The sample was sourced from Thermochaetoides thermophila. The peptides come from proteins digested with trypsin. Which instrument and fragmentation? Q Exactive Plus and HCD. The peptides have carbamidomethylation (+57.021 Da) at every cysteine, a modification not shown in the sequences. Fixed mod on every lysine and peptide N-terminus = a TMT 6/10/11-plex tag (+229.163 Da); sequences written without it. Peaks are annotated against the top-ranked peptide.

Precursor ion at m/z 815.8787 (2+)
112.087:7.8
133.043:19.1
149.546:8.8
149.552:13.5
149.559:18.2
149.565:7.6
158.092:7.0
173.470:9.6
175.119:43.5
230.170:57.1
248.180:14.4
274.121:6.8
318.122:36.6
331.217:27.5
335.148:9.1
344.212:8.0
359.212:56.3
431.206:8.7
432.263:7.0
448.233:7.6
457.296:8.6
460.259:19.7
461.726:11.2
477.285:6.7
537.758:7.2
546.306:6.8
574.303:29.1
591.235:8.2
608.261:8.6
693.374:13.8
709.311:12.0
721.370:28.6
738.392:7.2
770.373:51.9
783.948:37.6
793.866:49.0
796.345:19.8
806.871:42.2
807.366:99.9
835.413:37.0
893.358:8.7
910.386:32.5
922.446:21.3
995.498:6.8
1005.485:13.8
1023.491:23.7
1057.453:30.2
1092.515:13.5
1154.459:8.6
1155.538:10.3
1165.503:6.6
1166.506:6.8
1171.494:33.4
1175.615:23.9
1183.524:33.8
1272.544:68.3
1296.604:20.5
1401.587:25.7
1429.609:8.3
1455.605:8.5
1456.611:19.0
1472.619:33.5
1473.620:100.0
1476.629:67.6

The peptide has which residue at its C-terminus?
That is arginine (R).

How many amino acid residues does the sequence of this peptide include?
11 residues long.

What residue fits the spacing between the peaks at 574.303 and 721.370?
The spacing of 147.067 matches phenylalanine (F), whose residue mass is 147.068.

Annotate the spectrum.
175.119: y1
335.148: y2
448.233: y3
608.261: y4
709.311: y5
796.345: y6
910.386: y7
1057.453: y8
1171.494: y9
1272.544: y10
359.212: b1
460.259: b2
574.303: b3
721.370: b4
835.413: b5
922.446: b6
1023.491: b7
1183.524: b8
1296.604: b9
158.092: y1-NH3
318.122: y2-NH3
431.206: y3-NH3
591.235: y4-NH3
893.358: y7-NH3
1154.459: y9-NH3
1005.485: b7-H2O
1165.503: b8-H2O
1166.506: b8-NH3
331.217: a1
432.263: a2
546.306: a3
693.374: a4
995.498: a7
806.871: precursor-H2O++
807.366: precursor-NH3++
274.121: int CI
112.087: Imm-R-NH3
133.043: Imm-C(cam)
230.170: intact tag

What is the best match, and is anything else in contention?
#1 ETNFNSTCICR | very high

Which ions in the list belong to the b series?
b1, b2, b3, b4, b5, b6, b7, b8 and b9.